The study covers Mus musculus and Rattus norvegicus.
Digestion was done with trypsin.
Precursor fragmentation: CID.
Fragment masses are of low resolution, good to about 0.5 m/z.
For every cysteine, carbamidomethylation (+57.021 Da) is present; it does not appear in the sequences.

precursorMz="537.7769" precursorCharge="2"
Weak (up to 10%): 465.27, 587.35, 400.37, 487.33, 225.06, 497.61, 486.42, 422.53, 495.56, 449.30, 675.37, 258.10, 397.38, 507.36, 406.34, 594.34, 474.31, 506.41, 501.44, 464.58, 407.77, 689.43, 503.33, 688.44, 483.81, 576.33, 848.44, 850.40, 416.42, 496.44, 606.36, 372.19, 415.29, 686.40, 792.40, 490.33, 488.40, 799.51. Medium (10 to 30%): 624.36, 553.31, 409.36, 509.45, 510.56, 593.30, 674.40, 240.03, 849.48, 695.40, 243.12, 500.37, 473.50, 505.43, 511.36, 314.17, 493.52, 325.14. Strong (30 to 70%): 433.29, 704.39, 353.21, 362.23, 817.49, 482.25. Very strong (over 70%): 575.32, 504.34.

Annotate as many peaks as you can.
575.32 [y6]; 504.34 [y5]; 433.29 [y4]; 704.39 [y7]; 362.23 [y3]; 817.49 [y8]; 482.25 [b4-H2O]; 624.36 [b6-H2O]; 553.31 [b5-H2O]; 409.36 [y8++]; 695.40 [b7-H2O]; 500.37 [b4]; 473.50 [y9++]; 505.43 [y5 M+1]; 487.33 [y5-NH3]; 576.33 [y6 M+1]; 415.29 [y4-H2O]; 686.40 [y7-H2O]; 799.51 [y8-H2O]

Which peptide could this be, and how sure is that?
EQLEAAASQK, probability 99%

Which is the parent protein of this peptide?
Potassium voltage-gated channel subfamily KQT member 3 (Kcnq3, Q8K3F6, Mus musculus), residues 415 to 424; number of other genes with the same peptide: 1.

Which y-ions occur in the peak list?
y3, y4, y5, y6, y7, y8 and y9.

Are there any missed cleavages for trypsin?
None.

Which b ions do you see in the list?
b4.